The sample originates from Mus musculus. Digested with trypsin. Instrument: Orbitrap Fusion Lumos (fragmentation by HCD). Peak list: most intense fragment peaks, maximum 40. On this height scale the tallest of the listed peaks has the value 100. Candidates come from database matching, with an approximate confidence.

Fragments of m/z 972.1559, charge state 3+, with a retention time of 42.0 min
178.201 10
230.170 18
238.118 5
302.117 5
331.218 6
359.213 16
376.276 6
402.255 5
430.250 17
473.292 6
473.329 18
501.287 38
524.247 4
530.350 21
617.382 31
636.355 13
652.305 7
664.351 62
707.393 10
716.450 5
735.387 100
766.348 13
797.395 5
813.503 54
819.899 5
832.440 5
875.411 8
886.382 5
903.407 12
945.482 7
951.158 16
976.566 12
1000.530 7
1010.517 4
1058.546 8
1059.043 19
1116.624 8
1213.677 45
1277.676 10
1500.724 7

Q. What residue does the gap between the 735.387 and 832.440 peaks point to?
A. The residue mass of proline (P) is 97.053, which matches the gap of 97.053.

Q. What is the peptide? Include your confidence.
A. (tmt)-EAAYAPPASGNQNHPGM(ox)YPVSGPK(tmt)
Reliability: 99%

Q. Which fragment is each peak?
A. y1+ 376.276, y2+ 473.329, y3+ 530.350, y4+ 617.382, y5+ 716.450, y6+ 813.503, y7+ 976.566, y10+ 1277.676, b1+ 359.213, b2+ 430.250, b3+ 501.287, b4+ 664.351, b5+ 735.387, b6+ 832.440, b8+ 1000.530, b13+ 1500.724, y9-CH4SO+ 1116.624, y10-CH4SO+ 1213.677, a1+ 331.218, a2+ 402.255, a3+ 473.292, a4+ 636.355, a5+ 707.393, internal PGM(ox) 302.117, internal PPASGN 524.247, intact tag 230.170

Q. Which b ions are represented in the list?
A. b1, b2, b3, b4, b5, b6, b8 and b13.

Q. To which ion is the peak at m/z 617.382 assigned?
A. The ion observed at m/z 617.382 is y4+. It represents the last 4 residues (SGPK), charge 1+.

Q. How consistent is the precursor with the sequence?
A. Since the calculated m/z is 972.1568, the error works out to -0.9 ppm.